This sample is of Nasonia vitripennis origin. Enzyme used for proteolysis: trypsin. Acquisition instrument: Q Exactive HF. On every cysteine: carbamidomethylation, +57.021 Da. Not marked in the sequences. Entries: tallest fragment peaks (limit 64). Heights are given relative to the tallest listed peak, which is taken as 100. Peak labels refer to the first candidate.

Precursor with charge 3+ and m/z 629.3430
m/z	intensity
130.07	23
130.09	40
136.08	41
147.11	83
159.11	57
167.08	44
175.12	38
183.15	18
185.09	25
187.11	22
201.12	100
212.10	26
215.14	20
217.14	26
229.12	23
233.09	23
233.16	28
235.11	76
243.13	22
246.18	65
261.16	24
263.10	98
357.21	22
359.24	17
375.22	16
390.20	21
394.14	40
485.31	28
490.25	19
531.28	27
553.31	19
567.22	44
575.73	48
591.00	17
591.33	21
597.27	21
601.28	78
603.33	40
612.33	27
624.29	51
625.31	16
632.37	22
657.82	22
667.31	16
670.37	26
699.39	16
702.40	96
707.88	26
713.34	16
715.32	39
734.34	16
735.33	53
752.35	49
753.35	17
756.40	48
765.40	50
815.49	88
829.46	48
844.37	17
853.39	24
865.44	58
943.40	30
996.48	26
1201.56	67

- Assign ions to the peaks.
  147.11 (y1); 246.18 (y2); 375.22 (y3); 490.25 (y4); 603.33 (y5); 702.40 (y6); 815.49 (y7); 707.88 (y12^2); 765.40 (y13^2); 829.46 (y14^2); 553.31 (y14^3); 591.00 (y15^3); 229.12 (b2); 357.21 (b3); 715.32 (b6); 844.37 (b7); 756.40 (b13^2); 130.09 (y1-NH3); 201.12 (a2); 591.33 (y15^3 isotope)

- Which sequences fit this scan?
  DLKDQDEVKIVLDEVK (firm)